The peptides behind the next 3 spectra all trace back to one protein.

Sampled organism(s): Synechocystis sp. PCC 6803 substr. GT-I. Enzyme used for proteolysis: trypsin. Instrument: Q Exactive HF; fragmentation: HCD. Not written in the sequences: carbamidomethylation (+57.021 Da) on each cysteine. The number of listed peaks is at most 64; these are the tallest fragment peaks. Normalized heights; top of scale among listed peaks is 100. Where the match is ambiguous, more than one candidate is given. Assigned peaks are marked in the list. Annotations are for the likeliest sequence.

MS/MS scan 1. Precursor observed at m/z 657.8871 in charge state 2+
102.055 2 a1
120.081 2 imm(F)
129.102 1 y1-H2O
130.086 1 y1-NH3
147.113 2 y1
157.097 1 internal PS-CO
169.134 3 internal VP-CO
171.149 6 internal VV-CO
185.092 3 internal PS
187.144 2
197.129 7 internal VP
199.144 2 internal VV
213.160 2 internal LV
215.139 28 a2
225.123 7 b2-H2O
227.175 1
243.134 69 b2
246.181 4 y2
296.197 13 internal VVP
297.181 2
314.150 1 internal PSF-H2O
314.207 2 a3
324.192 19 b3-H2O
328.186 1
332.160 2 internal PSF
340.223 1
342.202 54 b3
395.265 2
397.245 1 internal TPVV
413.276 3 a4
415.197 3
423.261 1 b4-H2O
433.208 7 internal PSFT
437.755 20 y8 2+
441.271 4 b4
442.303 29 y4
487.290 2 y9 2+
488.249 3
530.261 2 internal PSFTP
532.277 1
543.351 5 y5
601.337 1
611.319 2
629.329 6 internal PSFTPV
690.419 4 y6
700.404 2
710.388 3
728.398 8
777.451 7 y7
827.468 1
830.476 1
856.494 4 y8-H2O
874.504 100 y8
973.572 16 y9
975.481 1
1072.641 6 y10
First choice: ELVVPSFTPVVK
Reliability: almost certain, 99%

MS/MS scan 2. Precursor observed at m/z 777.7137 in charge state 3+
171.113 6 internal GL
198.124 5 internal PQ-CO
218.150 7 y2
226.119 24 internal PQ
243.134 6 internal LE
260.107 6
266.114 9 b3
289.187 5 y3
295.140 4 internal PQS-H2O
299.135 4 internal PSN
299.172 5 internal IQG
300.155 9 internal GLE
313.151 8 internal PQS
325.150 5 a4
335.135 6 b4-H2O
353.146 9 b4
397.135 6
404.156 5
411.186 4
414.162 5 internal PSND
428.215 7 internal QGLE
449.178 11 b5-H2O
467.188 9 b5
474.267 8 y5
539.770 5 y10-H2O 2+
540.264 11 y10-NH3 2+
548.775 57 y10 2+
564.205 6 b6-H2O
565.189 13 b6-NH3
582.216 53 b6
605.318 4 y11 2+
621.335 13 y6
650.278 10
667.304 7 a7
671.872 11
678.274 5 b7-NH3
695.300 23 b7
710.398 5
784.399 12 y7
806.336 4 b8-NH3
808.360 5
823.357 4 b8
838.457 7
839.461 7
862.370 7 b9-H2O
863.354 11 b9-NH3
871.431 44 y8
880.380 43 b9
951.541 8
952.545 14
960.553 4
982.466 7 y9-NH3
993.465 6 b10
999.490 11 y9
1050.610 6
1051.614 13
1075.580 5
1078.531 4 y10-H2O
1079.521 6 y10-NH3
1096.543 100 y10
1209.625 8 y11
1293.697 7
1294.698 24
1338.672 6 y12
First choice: [-17.0265]-QGPSNDIQGLELPQSYFNAAAK
Reliability: almost certain, 99%

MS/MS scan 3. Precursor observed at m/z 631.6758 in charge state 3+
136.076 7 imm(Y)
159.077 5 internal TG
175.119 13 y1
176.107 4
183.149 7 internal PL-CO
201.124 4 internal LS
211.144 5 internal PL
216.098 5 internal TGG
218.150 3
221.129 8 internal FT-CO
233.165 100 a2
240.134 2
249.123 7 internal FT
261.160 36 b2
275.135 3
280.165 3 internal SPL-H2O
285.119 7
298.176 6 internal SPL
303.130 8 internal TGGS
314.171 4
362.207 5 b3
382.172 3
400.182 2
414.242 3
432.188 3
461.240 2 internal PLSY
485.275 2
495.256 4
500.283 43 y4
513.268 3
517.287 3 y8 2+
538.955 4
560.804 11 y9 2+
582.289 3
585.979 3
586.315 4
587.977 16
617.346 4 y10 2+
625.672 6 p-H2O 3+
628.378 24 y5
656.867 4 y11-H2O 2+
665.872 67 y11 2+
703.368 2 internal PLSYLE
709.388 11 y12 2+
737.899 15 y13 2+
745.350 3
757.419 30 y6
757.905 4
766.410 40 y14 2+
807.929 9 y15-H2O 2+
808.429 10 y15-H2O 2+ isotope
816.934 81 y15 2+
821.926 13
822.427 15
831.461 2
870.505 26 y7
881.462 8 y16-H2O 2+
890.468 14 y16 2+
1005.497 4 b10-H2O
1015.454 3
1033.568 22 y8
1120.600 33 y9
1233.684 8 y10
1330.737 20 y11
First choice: IFTGGSPLSYLEKPVER
Reliability: almost certain, 99%

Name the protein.
Phycobiliprotein ApcE (apcE, Q55544).

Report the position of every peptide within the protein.
IFTGGSPLSYLEKPVER (75-91), QGPSNDIQGLELPQSYFNAAAK (242-263), ELVVPSFTPVVK (882-893).

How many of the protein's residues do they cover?
Of 896 residues, they cover 51 (6%).